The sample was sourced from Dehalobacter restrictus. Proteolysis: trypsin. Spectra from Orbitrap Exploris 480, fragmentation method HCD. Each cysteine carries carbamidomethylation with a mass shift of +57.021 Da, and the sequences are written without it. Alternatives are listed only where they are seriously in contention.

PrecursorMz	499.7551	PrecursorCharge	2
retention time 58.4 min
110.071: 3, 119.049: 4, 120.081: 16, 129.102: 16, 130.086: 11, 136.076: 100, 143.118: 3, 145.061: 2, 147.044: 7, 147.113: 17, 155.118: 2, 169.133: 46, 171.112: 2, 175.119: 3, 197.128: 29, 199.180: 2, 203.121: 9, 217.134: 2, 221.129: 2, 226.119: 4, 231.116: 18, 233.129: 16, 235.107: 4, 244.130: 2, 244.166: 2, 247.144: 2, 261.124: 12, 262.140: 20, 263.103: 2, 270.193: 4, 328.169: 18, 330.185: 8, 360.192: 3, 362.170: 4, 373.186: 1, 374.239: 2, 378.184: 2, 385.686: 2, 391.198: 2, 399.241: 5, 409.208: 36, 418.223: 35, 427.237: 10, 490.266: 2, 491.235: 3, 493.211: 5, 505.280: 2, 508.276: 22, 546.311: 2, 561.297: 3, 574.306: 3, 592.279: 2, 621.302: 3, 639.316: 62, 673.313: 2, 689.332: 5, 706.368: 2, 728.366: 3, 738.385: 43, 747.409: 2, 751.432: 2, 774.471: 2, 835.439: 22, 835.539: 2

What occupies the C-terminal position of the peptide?
Lysine, written K.

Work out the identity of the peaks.
  147.113 y1
  262.140 y2
  409.208 y3
  508.276 y4
  639.316 y5
  738.385 y6
  835.439 y7
  418.223 y7^2
  261.124 b2
  360.192 b3
  491.235 b4
  129.102 y1-H2O
  130.086 y1-NH3
  244.130 y2-H2O
  391.198 y3-H2O
  490.266 y4-H2O
  621.302 y5-H2O
  233.129 a2
  169.133 PV-CO internal
  197.128 PV internal
  203.121 VM-CO internal
  231.116 VM internal
  235.107 FD-CO internal
  247.144 VF internal
  263.103 FD internal
  328.169 PVM internal
  330.185 VMV internal
  362.170 VFD internal
  378.184 MVF internal
  427.237 PVMV internal
  493.211 MVFD internal
  574.306 PVMVF internal
  689.332 PVMVFD internal
  120.081 Imm-F
  136.076 Imm-Y

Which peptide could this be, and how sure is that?
YPVMVFDK
Certainty: 99%
Could also be: n/a

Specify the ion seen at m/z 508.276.
The signal at m/z 508.276 corresponds to y4, namely the last 4 residues (VFDK), charge 1+.

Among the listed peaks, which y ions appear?
y1, y2, y3, y4, y5, y6 and y7.